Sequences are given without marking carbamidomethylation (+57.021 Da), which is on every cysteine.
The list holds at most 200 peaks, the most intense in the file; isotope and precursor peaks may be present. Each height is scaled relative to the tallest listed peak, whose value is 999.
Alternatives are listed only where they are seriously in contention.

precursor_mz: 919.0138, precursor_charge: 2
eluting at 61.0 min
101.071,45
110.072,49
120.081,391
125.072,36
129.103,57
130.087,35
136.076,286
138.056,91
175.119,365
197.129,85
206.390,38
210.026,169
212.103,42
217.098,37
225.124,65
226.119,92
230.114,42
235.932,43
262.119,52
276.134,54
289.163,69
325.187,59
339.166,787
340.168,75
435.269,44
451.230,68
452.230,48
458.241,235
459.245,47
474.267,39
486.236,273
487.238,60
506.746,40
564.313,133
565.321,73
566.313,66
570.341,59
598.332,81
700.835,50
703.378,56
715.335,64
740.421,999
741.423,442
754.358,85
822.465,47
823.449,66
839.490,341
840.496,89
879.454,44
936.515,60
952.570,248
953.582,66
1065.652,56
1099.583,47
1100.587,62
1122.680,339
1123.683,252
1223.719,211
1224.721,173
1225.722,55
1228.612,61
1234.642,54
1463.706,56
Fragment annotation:
y1 175.119
y3 435.269
y6 740.421
y7 839.490
y8 952.570
y9 1065.652
y10 1122.680
y11 1223.719
b2 225.124
b3 339.166
b4 486.236
b6 715.335
y7-17 822.465
b7-18 754.358
b15-17^2+ 823.449
a2 197.129
a4 458.241
int. QT-18 212.103
int. QT 230.114
int. NF 262.119
int. FQ 276.134
int. PAHIF 566.313
imm(Q) 101.071
imm(H) 110.072
imm(F) 120.081
b3 isotope 340.168
a4 isotope 459.245
b4 isotope 487.238
y6 isotope 741.423
y7 isotope 840.496
y10 isotope 1123.683
y11 isotope 1224.721
y11 2nd isotope 1225.722
Peptide call: [Gln->pyro-Glu]-QLNFQTGLLVPAHIFR
Posterior probability: 0.99
Modifications: cyclisation to pyroglutamate on the N-terminus | Precursor mass error: +4.6 ppm | Backbone bonds with an ion: 11 of 15 | From protein: Fibulin-2 (FBLN2, P98095) | Location: 1090-1105 | Protein's organism: Homo sapiens | Precursor neutral mass: 1836.013 Da | Stretches of unproven order: Q1-L2, P11-H13, I14-F15

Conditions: The sample was prepared from Homo sapiens. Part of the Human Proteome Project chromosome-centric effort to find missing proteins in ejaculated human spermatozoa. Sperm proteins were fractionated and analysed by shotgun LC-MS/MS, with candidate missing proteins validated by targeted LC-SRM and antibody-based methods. Sample details: material: ejaculated spermatozoa. Frag. method: HCD.